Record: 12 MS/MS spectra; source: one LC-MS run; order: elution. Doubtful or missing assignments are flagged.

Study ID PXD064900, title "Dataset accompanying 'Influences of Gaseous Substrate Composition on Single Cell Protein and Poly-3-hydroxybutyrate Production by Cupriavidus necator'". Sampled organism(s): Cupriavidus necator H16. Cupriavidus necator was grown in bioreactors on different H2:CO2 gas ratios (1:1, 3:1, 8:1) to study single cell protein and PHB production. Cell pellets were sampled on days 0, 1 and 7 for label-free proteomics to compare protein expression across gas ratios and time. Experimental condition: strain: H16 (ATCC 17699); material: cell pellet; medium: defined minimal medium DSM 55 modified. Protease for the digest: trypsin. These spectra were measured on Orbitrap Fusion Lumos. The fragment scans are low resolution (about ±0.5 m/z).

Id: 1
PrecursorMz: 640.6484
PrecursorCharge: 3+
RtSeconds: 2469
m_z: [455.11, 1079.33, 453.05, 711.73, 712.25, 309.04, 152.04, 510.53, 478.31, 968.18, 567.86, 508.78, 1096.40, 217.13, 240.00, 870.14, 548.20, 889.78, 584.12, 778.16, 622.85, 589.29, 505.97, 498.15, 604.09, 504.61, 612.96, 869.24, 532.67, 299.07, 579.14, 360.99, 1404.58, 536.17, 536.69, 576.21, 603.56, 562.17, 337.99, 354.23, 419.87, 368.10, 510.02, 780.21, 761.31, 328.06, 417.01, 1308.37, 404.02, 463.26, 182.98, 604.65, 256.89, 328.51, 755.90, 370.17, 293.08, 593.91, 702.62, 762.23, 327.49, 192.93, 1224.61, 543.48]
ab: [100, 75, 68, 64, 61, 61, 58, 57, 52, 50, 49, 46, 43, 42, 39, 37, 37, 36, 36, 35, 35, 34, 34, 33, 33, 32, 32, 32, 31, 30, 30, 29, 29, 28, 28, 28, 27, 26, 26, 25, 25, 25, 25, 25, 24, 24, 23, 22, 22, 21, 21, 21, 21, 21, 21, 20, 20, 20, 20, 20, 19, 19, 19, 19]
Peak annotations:
328.06 b4
360.99 y3
498.15 b6
612.96 y12++
711.73 y14++
761.31 y15++
780.21 b17++
869.24 y9
889.78 y18++
968.18 y10
1096.40 y11
1224.61 y12
1404.58 y14-H2O
Best hit: AAGQAVPTQQVGGGAHEGER
Confidence: probable
Explained intensity: 20% | Protein: DUF4115 domain-containing protein (H16_A2365, Q0K961)

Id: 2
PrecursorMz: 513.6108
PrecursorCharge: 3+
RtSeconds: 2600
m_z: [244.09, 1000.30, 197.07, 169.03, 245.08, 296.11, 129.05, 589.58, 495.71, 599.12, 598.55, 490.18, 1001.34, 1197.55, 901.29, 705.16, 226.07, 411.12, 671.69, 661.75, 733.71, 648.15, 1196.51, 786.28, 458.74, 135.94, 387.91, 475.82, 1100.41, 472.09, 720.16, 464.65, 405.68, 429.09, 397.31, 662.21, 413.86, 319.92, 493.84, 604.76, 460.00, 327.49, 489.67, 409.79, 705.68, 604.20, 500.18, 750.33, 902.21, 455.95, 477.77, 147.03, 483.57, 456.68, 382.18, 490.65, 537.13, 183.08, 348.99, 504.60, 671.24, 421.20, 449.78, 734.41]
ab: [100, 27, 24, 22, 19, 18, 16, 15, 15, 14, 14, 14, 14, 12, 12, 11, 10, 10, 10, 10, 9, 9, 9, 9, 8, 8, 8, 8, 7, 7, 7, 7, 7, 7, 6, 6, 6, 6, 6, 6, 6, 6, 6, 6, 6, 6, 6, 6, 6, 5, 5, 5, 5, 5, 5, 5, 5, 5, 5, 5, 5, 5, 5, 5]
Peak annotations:
129.05 y1-H2O
147.03 y1
169.03 a2
197.07 b2
226.07 y2-H2O
244.09 y2
296.11 b3
648.15 b13++
671.69 y13++
Best hit: VPVVDGTQAANKDPK
Confidence: probable
Explained intensity: 32% | Protein: Nitrous-oxide reductase (nosZ, Q59105)

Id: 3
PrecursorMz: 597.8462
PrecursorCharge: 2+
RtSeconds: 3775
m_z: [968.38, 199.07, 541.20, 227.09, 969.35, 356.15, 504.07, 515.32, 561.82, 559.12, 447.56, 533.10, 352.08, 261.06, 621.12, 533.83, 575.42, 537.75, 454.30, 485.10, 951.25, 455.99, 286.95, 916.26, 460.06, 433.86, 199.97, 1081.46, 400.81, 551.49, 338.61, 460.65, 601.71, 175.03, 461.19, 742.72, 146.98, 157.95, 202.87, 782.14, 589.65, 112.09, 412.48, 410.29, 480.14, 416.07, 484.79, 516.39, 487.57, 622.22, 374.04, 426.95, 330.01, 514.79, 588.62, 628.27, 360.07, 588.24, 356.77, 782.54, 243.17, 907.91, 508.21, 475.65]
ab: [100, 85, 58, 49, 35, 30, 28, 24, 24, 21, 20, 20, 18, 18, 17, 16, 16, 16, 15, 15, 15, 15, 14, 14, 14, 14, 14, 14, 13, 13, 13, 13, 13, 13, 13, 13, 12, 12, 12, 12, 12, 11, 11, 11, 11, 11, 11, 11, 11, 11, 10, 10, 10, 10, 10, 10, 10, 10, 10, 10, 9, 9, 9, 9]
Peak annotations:
146.98 y1
199.07 a2
227.09 b2
261.06 y2
356.15 y6++
360.07 y3
484.79 y9++
541.20 y10++
588.62 prec-H2O++
621.12 b6
782.54 y7
968.38 y9
969.35 y9 isotope
1081.46 y10
Best hit: ILGEAHITVNK
Confidence: confident
Explained intensity: 40% | Protein: Serine hydroxymethyltransferase (glyA, Q0K7W0)

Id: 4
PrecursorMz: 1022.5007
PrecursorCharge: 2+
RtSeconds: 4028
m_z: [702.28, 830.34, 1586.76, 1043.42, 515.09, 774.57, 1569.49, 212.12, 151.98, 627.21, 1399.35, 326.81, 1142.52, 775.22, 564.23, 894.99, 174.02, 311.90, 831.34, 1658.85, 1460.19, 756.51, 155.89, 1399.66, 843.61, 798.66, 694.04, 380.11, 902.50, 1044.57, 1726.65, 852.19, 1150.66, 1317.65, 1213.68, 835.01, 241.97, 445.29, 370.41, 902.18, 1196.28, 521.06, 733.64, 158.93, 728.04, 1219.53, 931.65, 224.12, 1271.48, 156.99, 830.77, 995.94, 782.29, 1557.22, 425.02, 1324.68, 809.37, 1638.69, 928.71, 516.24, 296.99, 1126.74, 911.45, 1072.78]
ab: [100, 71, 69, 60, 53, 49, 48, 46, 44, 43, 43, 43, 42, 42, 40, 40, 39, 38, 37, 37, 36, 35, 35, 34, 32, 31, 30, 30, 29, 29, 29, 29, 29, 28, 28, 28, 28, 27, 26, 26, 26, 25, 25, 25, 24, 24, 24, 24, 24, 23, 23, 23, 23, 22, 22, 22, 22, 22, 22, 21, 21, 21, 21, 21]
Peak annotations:
158.93 b2
241.97 b3-H2O
516.24 y4 or b6
702.28 y6
830.34 y7
902.50 b10
911.45 y8-H2O
1043.42 y9
1044.57 y9 isotope
1142.52 y10
1213.68 y11
1324.68 b14-H2O
1399.66 y13
1638.69 y16-H2O
Best hit: ASTQAGEEGAVNVQGEIQQK
Confidence: probable
Explained intensity: 25% | Protein: Fructose-1,6-bisphosphatase class 1 3 (fbp3, P19912)

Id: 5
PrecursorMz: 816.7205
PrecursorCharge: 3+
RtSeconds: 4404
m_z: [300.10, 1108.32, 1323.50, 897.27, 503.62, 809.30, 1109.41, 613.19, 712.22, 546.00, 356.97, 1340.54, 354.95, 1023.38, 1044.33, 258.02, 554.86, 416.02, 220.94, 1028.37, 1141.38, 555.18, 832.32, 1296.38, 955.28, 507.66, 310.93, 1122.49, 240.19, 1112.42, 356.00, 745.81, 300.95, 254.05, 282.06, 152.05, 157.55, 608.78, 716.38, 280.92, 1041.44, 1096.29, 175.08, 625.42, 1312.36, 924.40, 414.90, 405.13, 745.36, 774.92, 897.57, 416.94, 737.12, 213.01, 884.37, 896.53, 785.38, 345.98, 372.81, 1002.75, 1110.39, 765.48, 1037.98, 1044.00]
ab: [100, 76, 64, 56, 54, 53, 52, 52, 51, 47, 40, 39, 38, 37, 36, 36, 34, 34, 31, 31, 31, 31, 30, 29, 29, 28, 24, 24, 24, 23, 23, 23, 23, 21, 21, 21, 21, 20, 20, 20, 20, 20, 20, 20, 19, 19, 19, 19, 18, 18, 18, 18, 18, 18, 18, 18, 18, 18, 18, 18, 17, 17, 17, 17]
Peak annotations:
175.08 y1
258.02 b2
372.81 b7++
405.13 y7++
554.86 y10++
613.19 y5
712.22 y6
809.30 y7
924.40 b9-H2O
1002.75 y19++
1023.38 b10-H2O
1041.44 b10
1096.29 y21++
1108.32 y10
1109.41 y10 isotope
1122.49 b11-H2O
1340.54 b13
Best hit: EQADSGRPTVVAEPDSPVAGM[+15.9949]YR
Confidence: probable
Explained intensity: 31%

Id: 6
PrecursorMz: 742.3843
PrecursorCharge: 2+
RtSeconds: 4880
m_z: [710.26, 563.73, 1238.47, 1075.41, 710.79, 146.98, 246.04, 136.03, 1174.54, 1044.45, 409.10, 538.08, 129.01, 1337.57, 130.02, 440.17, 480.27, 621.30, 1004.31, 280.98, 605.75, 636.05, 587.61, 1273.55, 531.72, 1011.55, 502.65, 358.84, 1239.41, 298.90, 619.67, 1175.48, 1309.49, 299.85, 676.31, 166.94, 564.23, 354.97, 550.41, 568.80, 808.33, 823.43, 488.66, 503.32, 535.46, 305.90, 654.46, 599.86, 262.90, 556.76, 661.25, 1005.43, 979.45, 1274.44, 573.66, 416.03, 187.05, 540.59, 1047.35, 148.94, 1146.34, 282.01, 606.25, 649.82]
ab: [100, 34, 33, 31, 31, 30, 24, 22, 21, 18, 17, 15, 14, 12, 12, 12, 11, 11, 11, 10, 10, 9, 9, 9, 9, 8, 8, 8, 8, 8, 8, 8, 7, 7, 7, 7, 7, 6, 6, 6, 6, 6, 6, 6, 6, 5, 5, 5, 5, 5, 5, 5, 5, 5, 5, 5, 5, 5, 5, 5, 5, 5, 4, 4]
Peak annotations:
129.01 y1-H2O
136.03 immonium Y
146.98 y1
246.04 y2
409.10 y3
480.27 y4
502.65 b8++
538.08 b9++
563.73 y9++
619.67 b10++
621.30 y10++
661.25 b5
676.31 y6
808.33 b6
823.43 y7
979.45 y8
1004.31 b8
1005.43 b8 isotope
1047.35 a9
1075.41 b9
1238.47 b10
1239.41 b10 isotope
1309.49 a11
1337.57 b11
Best hit: LEDM[+15.9949]RFPVAYVK
Confidence: confident
Explained intensity: 45%

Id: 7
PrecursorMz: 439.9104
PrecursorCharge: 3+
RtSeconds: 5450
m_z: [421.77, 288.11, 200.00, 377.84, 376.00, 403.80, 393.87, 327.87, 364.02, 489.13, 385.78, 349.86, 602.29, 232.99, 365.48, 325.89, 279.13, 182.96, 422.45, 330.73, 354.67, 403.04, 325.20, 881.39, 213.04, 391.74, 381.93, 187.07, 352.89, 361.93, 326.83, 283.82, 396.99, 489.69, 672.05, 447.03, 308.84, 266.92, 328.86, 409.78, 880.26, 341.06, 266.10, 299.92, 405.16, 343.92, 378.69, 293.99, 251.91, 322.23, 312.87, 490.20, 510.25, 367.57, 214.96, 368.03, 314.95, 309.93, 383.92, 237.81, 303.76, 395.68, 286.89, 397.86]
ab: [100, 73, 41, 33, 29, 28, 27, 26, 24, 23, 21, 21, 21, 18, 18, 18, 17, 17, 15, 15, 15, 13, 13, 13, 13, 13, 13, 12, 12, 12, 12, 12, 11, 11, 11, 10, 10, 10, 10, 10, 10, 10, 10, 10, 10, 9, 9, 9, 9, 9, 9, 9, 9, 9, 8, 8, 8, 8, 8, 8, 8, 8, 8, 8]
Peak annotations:
200.00 a2
288.11 y2
341.06 b3
403.04 y3
489.13 y8++
602.29 y5 or y10++
880.26 y7
Best hit: NLIPDYAKDIR
Confidence: confident
Explained intensity: 18% | Protein: Alkyl hydroperoxide reductase AhpD (ahpD, Q0KBM7)

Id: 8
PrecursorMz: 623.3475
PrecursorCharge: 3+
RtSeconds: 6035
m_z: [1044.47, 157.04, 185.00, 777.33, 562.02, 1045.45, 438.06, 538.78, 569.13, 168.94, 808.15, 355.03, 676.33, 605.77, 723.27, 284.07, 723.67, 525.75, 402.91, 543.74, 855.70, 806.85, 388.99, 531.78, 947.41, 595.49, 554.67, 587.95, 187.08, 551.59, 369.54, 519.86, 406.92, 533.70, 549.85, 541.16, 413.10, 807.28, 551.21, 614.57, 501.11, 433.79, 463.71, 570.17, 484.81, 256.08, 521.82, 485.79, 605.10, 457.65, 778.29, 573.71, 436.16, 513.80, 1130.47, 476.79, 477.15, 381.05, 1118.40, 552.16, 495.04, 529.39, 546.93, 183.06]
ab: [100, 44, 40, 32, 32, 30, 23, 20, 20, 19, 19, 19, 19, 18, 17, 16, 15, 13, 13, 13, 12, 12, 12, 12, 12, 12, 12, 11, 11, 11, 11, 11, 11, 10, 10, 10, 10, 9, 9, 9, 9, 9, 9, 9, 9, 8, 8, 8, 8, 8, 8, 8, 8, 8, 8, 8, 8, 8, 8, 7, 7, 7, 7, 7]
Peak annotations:
157.04 a2
185.00 b2
256.08 b3
413.10 b9++
513.80 y9-H2O++
529.39 y4
562.02 y16+++
587.95 b13-H2O++
676.33 y5
723.27 y13++
777.33 y6
778.29 y6 isotope
806.85 y15++
947.41 y8
1044.47 y9
1045.45 y9 isotope
Best hit: ALAPADATLPAVTFERPK
Confidence: probable
Explained intensity: 42% | Protein: Arginine--tRNA ligase (argS, Q0KFB0)

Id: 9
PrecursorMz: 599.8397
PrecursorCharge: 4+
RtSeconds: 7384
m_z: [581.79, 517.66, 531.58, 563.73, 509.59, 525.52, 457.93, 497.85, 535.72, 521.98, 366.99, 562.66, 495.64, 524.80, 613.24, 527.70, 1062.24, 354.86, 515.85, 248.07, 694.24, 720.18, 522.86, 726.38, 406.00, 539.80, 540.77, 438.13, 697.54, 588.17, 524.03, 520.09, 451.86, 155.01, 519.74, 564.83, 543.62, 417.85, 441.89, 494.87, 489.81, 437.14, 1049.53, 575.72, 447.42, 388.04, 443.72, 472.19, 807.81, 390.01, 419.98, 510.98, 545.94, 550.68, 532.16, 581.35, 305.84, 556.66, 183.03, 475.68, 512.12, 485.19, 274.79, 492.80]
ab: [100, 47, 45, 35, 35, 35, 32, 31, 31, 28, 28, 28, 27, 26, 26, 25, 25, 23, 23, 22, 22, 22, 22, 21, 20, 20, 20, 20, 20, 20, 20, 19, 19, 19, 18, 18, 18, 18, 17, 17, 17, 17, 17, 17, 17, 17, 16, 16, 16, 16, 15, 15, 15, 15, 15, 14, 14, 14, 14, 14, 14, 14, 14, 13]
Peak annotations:
183.03 b2-H2O
248.07 y2
457.93 y12+++
Best hit: EAVIEEIIKPVLPAEM[+15.9949]LKETK
Confidence: probable
Explained intensity: 5% | Protein: S-adenosylmethionine synthase (metK, Q0KF39)

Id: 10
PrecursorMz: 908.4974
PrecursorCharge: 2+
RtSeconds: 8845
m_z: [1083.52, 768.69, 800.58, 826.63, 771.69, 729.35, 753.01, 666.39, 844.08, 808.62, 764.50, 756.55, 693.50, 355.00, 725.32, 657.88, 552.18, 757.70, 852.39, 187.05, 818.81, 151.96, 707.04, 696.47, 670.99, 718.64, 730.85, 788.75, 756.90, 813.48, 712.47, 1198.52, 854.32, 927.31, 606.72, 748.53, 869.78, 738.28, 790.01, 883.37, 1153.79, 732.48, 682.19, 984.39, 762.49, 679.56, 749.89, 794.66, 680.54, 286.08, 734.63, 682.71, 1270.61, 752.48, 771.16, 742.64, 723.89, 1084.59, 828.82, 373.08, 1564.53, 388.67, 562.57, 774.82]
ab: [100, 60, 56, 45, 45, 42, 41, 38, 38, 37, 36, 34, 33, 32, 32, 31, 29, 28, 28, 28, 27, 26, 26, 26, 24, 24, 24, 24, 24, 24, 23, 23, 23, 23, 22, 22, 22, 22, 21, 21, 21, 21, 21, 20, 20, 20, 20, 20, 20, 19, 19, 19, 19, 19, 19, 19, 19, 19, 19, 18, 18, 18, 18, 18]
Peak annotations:
187.05 b2
286.08 b3
813.48 b8-NH3
883.37 b9-H2O
1083.52 y11
1084.59 y11 isotope
1198.52 y12
Best hit: SVVFGQDPAIEALASAIK
Confidence: possible

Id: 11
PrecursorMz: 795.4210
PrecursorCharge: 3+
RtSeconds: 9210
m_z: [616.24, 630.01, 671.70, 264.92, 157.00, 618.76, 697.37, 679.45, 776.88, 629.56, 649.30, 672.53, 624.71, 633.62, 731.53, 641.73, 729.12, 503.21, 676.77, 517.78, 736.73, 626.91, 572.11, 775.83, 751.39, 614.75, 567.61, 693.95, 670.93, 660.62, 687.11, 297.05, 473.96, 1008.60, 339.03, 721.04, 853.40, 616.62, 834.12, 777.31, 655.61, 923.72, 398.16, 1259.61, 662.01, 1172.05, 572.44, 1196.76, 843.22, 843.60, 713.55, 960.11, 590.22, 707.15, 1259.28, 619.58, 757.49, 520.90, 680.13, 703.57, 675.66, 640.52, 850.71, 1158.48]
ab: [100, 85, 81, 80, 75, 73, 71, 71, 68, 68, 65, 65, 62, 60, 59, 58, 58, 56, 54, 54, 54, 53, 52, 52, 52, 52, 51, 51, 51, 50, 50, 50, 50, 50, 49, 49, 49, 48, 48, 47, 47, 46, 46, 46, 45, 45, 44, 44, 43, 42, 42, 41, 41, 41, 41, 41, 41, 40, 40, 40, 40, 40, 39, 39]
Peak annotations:
157.00 y1-H2O
503.21 y5
616.24 y6
630.01 b12++
679.45 b13++
729.12 y7
843.22 y8
Best hit: TLNPDAADPTYVVALNLLSGSPR
Confidence: possible

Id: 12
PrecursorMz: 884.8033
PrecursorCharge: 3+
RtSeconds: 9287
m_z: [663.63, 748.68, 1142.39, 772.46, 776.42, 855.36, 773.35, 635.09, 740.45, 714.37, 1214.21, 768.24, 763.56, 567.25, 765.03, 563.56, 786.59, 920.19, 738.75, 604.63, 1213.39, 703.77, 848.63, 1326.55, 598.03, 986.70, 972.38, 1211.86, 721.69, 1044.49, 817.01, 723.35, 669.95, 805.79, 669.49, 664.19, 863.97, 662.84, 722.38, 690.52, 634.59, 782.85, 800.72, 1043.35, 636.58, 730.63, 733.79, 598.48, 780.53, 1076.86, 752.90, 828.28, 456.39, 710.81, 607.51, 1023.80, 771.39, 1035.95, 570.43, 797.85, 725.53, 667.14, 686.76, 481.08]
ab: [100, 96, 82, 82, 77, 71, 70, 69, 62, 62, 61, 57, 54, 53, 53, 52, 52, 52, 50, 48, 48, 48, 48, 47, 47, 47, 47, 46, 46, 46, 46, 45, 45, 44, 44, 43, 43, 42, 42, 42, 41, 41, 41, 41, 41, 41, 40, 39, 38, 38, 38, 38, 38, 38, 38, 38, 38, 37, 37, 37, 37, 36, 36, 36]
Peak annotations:
663.63 y13++ or b14++
772.46 y7
855.36 b9
972.38 y9
1043.35 y10
1142.39 y11 or b12
1213.39 y12 or b13
1326.55 y13 or b14
Best hit: QAAINTAQGEASAILAVAEANAQAIQK
Confidence: probable
Explained intensity: 17% | Protein: Membrane protease subunits, stomatin/prohibitin homologs (H16_A2036, Q0KA35)